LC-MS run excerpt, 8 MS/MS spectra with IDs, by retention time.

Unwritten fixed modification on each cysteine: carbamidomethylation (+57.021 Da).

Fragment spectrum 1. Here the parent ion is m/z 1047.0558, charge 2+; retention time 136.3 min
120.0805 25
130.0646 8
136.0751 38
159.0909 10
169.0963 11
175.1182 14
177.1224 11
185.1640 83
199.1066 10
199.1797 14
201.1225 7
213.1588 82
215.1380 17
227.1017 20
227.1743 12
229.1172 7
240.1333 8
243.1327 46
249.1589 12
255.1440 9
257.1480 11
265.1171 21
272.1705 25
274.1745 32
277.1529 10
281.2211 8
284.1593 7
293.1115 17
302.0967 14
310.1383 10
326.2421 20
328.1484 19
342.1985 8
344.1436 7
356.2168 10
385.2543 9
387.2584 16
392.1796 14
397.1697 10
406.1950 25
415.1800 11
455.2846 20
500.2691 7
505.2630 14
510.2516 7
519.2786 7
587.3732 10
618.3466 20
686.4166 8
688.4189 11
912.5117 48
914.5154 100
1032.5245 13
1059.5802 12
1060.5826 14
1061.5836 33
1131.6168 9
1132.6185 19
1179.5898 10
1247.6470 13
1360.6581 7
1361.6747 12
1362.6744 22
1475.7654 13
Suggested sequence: VIIEYLDDAFPETSILPR selected as M+2
Conf.: very strong, 99%
Fragment ions:
120.0805 25 Imm-F
130.0646 8 none
136.0751 38 Imm-Y
159.0909 10 none
169.0963 11 none
175.1182 14 y1
177.1224 11 none
185.1640 83 a2
199.1066 10 none
199.1797 14 none
201.1225 7 none
213.1588 82 b2
215.1380 17 none
227.1017 20 none
227.1743 12 none
229.1172 7 none
240.1333 8 none
243.1327 46 none
249.1589 12 none
255.1440 9 y2-NH3
257.1480 11 none
265.1171 21 none
272.1705 25 y2
274.1745 32 none
277.1529 10 none
281.2211 8 none
284.1593 7 none
293.1115 17 none
302.0967 14 internal-DDA
310.1383 10 internal-PET-H2O
326.2421 20 b3
328.1484 19 internal-PET
342.1985 8 none
344.1436 7 internal-LDD
356.2168 10 internal-IIE
385.2543 9 y3
387.2584 16 none
392.1796 14 internal-YLD
397.1697 10 none
406.1950 25 internal-IEY
415.1800 11 internal-LDDA
455.2846 20 b4
500.2691 7 none
505.2630 14 none
510.2516 7 none
519.2786 7 internal-IIEY
587.3732 10 none
618.3466 20 b5
686.4166 8 y6
688.4189 11 none
912.5117 48 y8
914.5154 100 none
1032.5245 13 b9
1059.5802 12 y9
1060.5826 14 y9 isotope
1061.5836 33 y9 2nd isotope
1131.6168 9 none
1132.6185 19 none
1179.5898 10 b10
1247.6470 13 none
1360.6581 7 y12
1361.6747 12 none
1362.6744 22 none
1475.7654 13 none

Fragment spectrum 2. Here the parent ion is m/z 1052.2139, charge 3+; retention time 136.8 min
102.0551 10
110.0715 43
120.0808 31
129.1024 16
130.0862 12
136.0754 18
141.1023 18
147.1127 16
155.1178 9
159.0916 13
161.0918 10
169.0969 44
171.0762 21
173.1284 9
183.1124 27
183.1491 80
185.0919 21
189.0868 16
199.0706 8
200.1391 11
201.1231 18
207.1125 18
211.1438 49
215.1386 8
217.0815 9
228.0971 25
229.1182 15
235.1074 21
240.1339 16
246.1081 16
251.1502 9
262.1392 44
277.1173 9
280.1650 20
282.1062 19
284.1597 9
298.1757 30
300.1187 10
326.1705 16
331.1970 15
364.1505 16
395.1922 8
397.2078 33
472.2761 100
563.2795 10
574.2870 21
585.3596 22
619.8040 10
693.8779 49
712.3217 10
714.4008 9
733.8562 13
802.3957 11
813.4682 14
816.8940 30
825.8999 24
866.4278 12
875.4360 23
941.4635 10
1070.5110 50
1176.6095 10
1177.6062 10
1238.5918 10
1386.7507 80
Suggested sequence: TSGLSTSGHLEPALDTTVPLSFEVELPIDK selected as M+1
Conf.: strong, 90%
Fragment ions:
102.0551 10 Imm-E
110.0715 43 Imm-H
120.0808 31 Imm-F
129.1024 16 y1-H2O
130.0862 12 y1-NH3
136.0754 18 none
141.1023 18 internal-PA-CO
147.1127 16 y1
155.1178 9 none
159.0916 13 none
161.0918 10 a2
169.0969 44 internal-PA
171.0762 21 b2-H2O
173.1284 9 internal-LS-CO
183.1124 27 internal-LS-H2O
183.1491 80 internal-PL-CO
185.0919 21 none
189.0868 16 b2
199.0706 8 internal-DT-H2O
200.1391 11 none
201.1231 18 internal-LS
207.1125 18 internal-SF-CO
211.1438 49 internal-PL
215.1386 8 none
217.0815 9 internal-DT
228.0971 25 b3-H2O
229.1182 15 internal-LD
235.1074 21 internal-SF
240.1339 16 none
246.1081 16 b3
251.1502 9 internal-HL
262.1392 44 y2
277.1173 9 internal-FE
280.1650 20 internal-TVP-H2O
282.1062 19 none
284.1597 9 none
298.1757 30 internal-TVP
300.1187 10 none
326.1705 16 internal-PID
331.1970 15 none
364.1505 16 internal-SFE
395.1922 8 none
397.2078 33 internal-PALD
472.2761 100 y4
563.2795 10 none
574.2870 21 internal-PLSFE
585.3596 22 y5
619.8040 10 b13++
693.8779 49 y12++
712.3217 10 none
714.4008 9 y6
733.8562 13 b15++
802.3957 11 none
813.4682 14 y7
816.8940 30 none
825.8999 24 b17-H2O++
866.4278 12 none
875.4360 23 b18-H2O++
941.4635 10 b10
1070.5110 50 b11
1176.6095 10 y10
1177.6062 10 y10 isotope
1238.5918 10 b13
1386.7507 80 y12

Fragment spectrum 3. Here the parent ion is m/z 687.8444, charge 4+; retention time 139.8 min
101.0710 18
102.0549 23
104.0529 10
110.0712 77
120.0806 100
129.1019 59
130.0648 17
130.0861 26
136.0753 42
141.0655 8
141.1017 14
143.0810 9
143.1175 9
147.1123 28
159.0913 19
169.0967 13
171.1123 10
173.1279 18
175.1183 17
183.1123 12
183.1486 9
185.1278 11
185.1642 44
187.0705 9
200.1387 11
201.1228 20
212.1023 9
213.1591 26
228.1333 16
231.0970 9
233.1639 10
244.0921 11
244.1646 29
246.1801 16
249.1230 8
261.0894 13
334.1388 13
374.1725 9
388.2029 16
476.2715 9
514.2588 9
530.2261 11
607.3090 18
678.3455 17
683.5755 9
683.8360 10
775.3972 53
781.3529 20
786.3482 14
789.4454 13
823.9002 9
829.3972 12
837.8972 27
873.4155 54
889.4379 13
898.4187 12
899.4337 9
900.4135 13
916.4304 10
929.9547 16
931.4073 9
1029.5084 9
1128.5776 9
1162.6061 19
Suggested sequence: KAEFNADPFAHEFGIAINPAMTEVK selected as M+1
Conf.: strong, 90%
Fragment ions:
101.0710 18 none
102.0549 23 Imm-E
104.0529 10 Imm-M
110.0712 77 Imm-H
120.0806 100 Imm-F
129.1019 59 y1-H2O
130.0648 17 none
130.0861 26 y1-NH3
136.0753 42 none
141.0655 8 none
141.1017 14 internal-PA-CO
143.0810 9 none
143.1175 9 internal-GI-CO
147.1123 28 y1
159.0913 19 none
169.0967 13 internal-PA
171.1123 10 internal-GI
173.1279 18 none
175.1183 17 none
183.1123 12 b2-NH3
183.1486 9 none
185.1278 11 internal-IA
185.1642 44 none
187.0705 9 internal-AD
200.1387 11 b2
201.1228 20 none
212.1023 9 internal-NP
213.1591 26 none
228.1333 16 internal-IN
231.0970 9 internal-TE
233.1639 10 none
244.0921 11 none
244.1646 29 none
246.1801 16 y2
249.1230 8 none
261.0894 13 none
334.1388 13 internal-EFG
374.1725 9 none
388.2029 16 y7++
476.2715 9 y4
514.2588 9 none
530.2261 11 internal-PAMTE
607.3090 18 y5
678.3455 17 y6
683.5755 9 none
683.8360 10 none
775.3972 53 y7
781.3529 20 b14++
786.3482 14 none
789.4454 13 none
823.9002 9 none
829.3972 12 none
837.8972 27 b15++
873.4155 54 none
889.4379 13 y8
898.4187 12 none
899.4337 9 none
900.4135 13 none
916.4304 10 none
929.9547 16 b17++
931.4073 9 none
1029.5084 9 none
1128.5776 9 none
1162.6061 19 none

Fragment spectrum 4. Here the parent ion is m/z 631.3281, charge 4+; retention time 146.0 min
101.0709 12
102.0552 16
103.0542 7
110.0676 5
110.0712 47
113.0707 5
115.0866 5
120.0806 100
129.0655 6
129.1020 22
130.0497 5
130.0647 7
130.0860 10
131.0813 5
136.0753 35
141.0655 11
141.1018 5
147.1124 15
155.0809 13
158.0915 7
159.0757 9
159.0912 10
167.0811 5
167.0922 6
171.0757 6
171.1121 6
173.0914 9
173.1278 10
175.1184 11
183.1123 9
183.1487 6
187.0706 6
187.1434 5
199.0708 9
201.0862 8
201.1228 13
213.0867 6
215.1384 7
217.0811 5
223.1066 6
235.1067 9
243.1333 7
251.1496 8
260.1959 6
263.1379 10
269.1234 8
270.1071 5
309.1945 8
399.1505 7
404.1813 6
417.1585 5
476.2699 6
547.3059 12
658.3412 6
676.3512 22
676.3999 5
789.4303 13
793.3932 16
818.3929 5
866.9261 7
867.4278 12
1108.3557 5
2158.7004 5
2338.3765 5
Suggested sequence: GTQVTLHLKEEAYDFLEADTLK selected as M+1
Conf.: strong, 90%
Fragment ions:
101.0709 12 Imm-Q
102.0552 16 Imm-E
103.0542 7 none
110.0676 5 none
110.0712 47 Imm-H
113.0707 5 none
115.0866 5 none
120.0806 100 Imm-F
129.0655 6 none
129.1020 22 y1-H2O
130.0497 5 none
130.0647 7 none
130.0860 10 y1-NH3
131.0813 5 a2
136.0753 35 Imm-Y
141.0655 11 b2-H2O
141.1018 5 none
147.1124 15 y1
155.0809 13 none
158.0915 7 none
159.0757 9 b2
159.0912 10 none
167.0811 5 none
167.0922 6 none
171.0757 6 none
171.1121 6 none
173.0914 9 internal-EA-CO
173.1278 10 internal-VT-CO
175.1184 11 none
183.1123 9 internal-VT-H2O
183.1487 6 none
187.0706 6 internal-AD
187.1434 5 internal-TL-CO
199.0708 9 internal-DT-H2O
201.0862 8 internal-EA
201.1228 13 internal-VT
213.0867 6 none
215.1384 7 internal-TL
217.0811 5 internal-DT
223.1066 6 none
235.1067 9 internal-AY
243.1333 7 internal-LE
251.1496 8 internal-LH
260.1959 6 y2
263.1379 10 none
269.1234 8 b3-H2O
270.1071 5 b3-NH3
309.1945 8 none
399.1505 7 none
404.1813 6 none
417.1585 5 internal-EADT
476.2699 6 y4
547.3059 12 y5
658.3412 6 y6-H2O
676.3512 22 y6
676.3999 5 none
789.4303 13 y7
793.3932 16 b14++
818.3929 5 none
866.9261 7 b15++
867.4278 12 b15++ isotope
1108.3557 5 none
2158.7004 5 none
2338.3765 5 none

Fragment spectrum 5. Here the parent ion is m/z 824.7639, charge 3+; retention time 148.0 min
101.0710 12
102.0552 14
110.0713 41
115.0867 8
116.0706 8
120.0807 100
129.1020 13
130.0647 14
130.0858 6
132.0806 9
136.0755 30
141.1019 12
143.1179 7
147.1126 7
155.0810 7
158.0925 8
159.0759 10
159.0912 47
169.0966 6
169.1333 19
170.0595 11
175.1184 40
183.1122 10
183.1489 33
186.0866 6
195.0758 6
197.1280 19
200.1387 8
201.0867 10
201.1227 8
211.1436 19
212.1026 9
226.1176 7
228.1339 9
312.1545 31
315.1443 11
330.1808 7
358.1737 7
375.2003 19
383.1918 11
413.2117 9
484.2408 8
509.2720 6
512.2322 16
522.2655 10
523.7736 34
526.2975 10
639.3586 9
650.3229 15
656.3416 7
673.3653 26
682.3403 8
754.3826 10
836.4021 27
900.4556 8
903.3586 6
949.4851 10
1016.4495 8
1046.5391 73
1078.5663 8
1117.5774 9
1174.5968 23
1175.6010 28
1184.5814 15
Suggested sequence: LGQNLFPVDAEIGAPLWQFAER selected as M+1
Conf.: very strong, 99%
Fragment ions:
101.0710 12 Imm-Q
102.0552 14 Imm-E
110.0713 41 none
115.0867 8 none
116.0706 8 none
120.0807 100 Imm-F
129.1020 13 none
130.0647 14 none
130.0858 6 none
132.0806 9 none
136.0755 30 none
141.1019 12 internal-AP-CO
143.1179 7 a2
147.1126 7 none
155.0810 7 none
158.0925 8 y1-NH3
159.0759 10 none
159.0912 47 Imm-W
169.0966 6 internal-AP
169.1333 19 internal-PV-CO
170.0595 11 none
175.1184 40 y1
183.1122 10 none
183.1489 33 internal-PL-CO
186.0866 6 internal-GQ
195.0758 6 none
197.1280 19 internal-PV
200.1387 8 internal-NL-CO
201.0867 10 internal-AE
201.1227 8 none
211.1436 19 internal-PL
212.1026 9 none
226.1176 7 internal-GAP
228.1339 9 internal-NL
312.1545 31 internal-PVD
315.1443 11 internal-WQ
330.1808 7 none
358.1737 7 y3-NH3
375.2003 19 y3
383.1918 11 internal-PVDA
413.2117 9 b4
484.2408 8 none
509.2720 6 b5-NH3
512.2322 16 internal-PVDAE
522.2655 10 y4
523.7736 34 y8++
526.2975 10 b5
639.3586 9 none
650.3229 15 y5
656.3416 7 b6-NH3
673.3653 26 b6
682.3403 8 none
754.3826 10 none
836.4021 27 y6
900.4556 8 none
903.3586 6 none
949.4851 10 y7
1016.4495 8 none
1046.5391 73 y8
1078.5663 8 none
1117.5774 9 y9
1174.5968 23 y10
1175.6010 28 y10 isotope
1184.5814 15 b11

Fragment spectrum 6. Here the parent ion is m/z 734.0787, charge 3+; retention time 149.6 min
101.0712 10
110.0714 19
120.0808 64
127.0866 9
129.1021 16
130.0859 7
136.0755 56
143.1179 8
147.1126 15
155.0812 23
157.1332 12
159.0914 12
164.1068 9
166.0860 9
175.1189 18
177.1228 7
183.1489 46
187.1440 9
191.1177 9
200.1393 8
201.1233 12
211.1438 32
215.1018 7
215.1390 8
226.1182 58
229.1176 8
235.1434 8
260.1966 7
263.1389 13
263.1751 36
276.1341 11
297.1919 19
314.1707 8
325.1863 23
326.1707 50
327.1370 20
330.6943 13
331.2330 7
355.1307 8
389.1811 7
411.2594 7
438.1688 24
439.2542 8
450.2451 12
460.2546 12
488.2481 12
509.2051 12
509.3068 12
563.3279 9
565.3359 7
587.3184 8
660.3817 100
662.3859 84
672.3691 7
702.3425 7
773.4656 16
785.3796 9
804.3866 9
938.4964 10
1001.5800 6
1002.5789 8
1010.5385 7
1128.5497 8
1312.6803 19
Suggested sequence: LAPGAVYVDTPLDIIPLFQR selected as M+2
Conf.: strong, 90%
Fragment ions:
101.0712 10 Imm-Q
110.0714 19 none
120.0808 64 Imm-F
127.0866 9 none
129.1021 16 none
130.0859 7 none
136.0755 56 Imm-Y
143.1179 8 none
147.1126 15 none
155.0812 23 none
157.1332 12 a2
159.0914 12 none
164.1068 9 none
166.0860 9 none
175.1189 18 y1
177.1228 7 none
183.1489 46 none
187.1440 9 none
191.1177 9 none
200.1393 8 none
201.1233 12 none
211.1438 32 none
215.1018 7 none
215.1390 8 none
226.1182 58 internal-APG
229.1176 8 none
235.1434 8 none
260.1966 7 none
263.1389 13 none
263.1751 36 none
276.1341 11 none
297.1919 19 none
314.1707 8 none
325.1863 23 internal-PGAV
326.1707 50 internal-PLD
327.1370 20 none
330.6943 13 y5++
331.2330 7 none
355.1307 8 none
389.1811 7 none
411.2594 7 none
438.1688 24 none
439.2542 8 internal-PLDI
450.2451 12 y3
460.2546 12 none
488.2481 12 internal-PGAVY
509.2051 12 none
509.3068 12 b6
563.3279 9 y4
565.3359 7 none
587.3184 8 internal-PGAVYV
660.3817 100 y5
662.3859 84 none
672.3691 7 b7
702.3425 7 none
773.4656 16 y6
785.3796 9 none
804.3866 9 none
938.4964 10 none
1001.5800 6 y8
1002.5789 8 y8 isotope
1010.5385 7 none
1128.5497 8 none
1312.6803 19 b13

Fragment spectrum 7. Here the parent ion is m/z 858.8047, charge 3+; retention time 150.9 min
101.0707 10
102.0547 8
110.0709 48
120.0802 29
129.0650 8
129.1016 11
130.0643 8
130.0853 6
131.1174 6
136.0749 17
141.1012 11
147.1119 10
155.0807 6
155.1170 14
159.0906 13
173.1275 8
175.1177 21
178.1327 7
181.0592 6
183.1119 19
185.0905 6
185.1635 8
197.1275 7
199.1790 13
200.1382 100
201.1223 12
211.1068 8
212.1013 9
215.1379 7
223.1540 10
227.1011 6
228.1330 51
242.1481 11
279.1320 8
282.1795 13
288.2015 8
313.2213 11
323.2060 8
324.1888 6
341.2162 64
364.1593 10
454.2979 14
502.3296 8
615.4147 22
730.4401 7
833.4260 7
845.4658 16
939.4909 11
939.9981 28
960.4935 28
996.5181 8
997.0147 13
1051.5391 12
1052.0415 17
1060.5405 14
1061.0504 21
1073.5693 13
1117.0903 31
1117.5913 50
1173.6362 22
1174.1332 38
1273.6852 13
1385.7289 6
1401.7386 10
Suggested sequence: NLLIQNPEHIQSLLDDDLTILR selected as M+1
Conf.: very strong, 98%
Fragment ions:
101.0707 10 Imm-Q
102.0547 8 Imm-E
110.0709 48 Imm-H
120.0802 29 none
129.0650 8 none
129.1016 11 none
130.0643 8 none
130.0853 6 none
131.1174 6 none
136.0749 17 none
141.1012 11 none
147.1119 10 none
155.0807 6 none
155.1170 14 none
159.0906 13 none
173.1275 8 internal-SL-CO
175.1177 21 y1
178.1327 7 none
181.0592 6 none
183.1119 19 internal-SL-H2O
185.0905 6 none
185.1635 8 none
197.1275 7 internal-LT-H2O
199.1790 13 none
200.1382 100 a2
201.1223 12 internal-SL
211.1068 8 b2-NH3
212.1013 9 internal-NP
215.1379 7 internal-LT
223.1540 10 none
227.1011 6 internal-PE
228.1330 51 b2
242.1481 11 internal-IQ
279.1320 8 none
282.1795 13 none
288.2015 8 y2
313.2213 11 a3
323.2060 8 b3-H2O
324.1888 6 b3-NH3
341.2162 64 b3
364.1593 10 internal-PEH
454.2979 14 b4
502.3296 8 y4
615.4147 22 y5
730.4401 7 y6
833.4260 7 none
845.4658 16 y7
939.4909 11 y16++
939.9981 28 y16++ isotope
960.4935 28 y8
996.5181 8 y17++
997.0147 13 y17++ isotope
1051.5391 12 y18-H2O++
1052.0415 17 y18-NH3++
1060.5405 14 y18++
1061.0504 21 y18++ isotope
1073.5693 13 y9
1117.0903 31 y19++
1117.5913 50 y19++ isotope
1173.6362 22 y20++
1174.1332 38 y20++ isotope
1273.6852 13 y11
1385.7289 6 none
1401.7386 10 y12

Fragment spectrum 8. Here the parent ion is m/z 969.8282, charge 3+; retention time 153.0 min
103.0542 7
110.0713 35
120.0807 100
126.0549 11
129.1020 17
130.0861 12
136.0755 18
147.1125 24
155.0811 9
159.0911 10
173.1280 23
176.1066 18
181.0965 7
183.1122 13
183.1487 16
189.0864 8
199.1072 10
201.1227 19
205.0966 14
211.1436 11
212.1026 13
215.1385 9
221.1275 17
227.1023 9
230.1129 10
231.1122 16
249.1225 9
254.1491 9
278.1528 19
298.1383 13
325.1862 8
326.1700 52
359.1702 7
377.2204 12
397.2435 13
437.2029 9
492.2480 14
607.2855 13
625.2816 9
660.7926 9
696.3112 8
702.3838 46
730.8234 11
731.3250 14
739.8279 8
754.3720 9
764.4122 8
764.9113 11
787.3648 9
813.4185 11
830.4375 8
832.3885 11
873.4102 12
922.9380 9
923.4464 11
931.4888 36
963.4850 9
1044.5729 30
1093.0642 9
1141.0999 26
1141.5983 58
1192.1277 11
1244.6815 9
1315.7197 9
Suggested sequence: DTPTTHFGSSFAAASIATVLTQPLDVMK selected as M+1
Conf.: very strong, 99%
Fragment ions:
103.0542 7 none
110.0713 35 Imm-H
120.0807 100 Imm-F
126.0549 11 none
129.1020 17 y1-H2O
130.0861 12 y1-NH3
136.0755 18 none
147.1125 24 y1
155.0811 9 none
159.0911 10 none
173.1280 23 internal-SI-CO
176.1066 18 none
181.0965 7 internal-TP-H2O
183.1122 13 internal-SI-H2O
183.1487 16 internal-PL-CO
189.0864 8 a2
199.1072 10 internal-TP
201.1227 19 internal-SI
205.0966 14 internal-FG
211.1436 11 internal-PL
212.1026 13 internal-TQ-H2O
215.1385 9 internal-LT
221.1275 17 none
227.1023 9 none
230.1129 10 internal-TQ
231.1122 16 none
249.1225 9 none
254.1491 9 none
278.1528 19 y2
298.1383 13 none
325.1862 8 none
326.1700 52 internal-PLD
359.1702 7 none
377.2204 12 y3
397.2435 13 none
437.2029 9 none
492.2480 14 y4
607.2855 13 none
625.2816 9 b12++
660.7926 9 b13++
696.3112 8 b14++
702.3838 46 y6
730.8234 11 b15-H2O++
731.3250 14 b15-H2O++ isotope
739.8279 8 b15++
754.3720 9 none
764.4122 8 none
764.9113 11 none
787.3648 9 b16-H2O++
813.4185 11 y7-NH3
830.4375 8 y7
832.3885 11 none
873.4102 12 b18-H2O++
922.9380 9 b19-H2O++
923.4464 11 b19-H2O++ isotope
931.4888 36 y8
963.4850 9 prec-H2O+++
1044.5729 30 y9
1093.0642 9 none
1141.0999 26 none
1141.5983 58 none
1192.1277 11 none
1244.6815 9 y11
1315.7197 9 y12

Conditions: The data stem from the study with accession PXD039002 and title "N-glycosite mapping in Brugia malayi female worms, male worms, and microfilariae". Material from Brugia malayi was analysed. Worm lysis in SDS/DTT, FASP trypsin digestion, optional Fbs1-GYR N-glycopeptide enrichment, PNGase F deglycosylation in 18O water; nanoLC C18 (Aurora 25 cm) 180 min gradient, Q Exactive, top-10 stepped-energy HCD, technical triplicates. The sample: material: microfilariae; time: microfilariae; treatment: PNGase F deglycosylation in 18O water; extract: total tryptic peptides (no enrichment). The proteins underwent trypsin digestion. Which instrument and fragmentation? Q Exactive and HCD.